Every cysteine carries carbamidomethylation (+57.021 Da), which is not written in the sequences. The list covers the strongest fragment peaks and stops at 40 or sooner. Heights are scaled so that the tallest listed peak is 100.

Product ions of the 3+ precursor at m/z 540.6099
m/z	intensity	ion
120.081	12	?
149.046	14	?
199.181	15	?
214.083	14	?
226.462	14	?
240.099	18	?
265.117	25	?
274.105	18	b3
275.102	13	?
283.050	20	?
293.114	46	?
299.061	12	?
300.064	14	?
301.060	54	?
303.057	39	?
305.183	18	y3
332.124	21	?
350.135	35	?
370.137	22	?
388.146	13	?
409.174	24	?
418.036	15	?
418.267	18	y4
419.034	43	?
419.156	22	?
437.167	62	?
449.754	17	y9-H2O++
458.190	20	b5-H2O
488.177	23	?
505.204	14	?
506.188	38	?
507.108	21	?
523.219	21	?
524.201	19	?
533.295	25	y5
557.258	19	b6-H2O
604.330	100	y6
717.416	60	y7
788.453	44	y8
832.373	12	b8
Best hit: TGDTTVEQAIADLSAK
Match confidence: 0.90
Lower-ranked matches: none
PTMs: none | Formula: C67H114N18O28 | Monoisotopic mass: 1618.8050 Da | Matched intensity: 33% | Observed mass: 1618.808 Da

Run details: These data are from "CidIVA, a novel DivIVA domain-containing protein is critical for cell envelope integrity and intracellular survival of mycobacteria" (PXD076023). Conditions of this sample: organism: Mycobacterium smegmatis; material: cell lysate immunoprecipitate; treatment: anti-FLAG pull-down; time: 12 h growth. Proteins were digested with trypsin. Which instrument and fragmentation? orbitrap and HCD.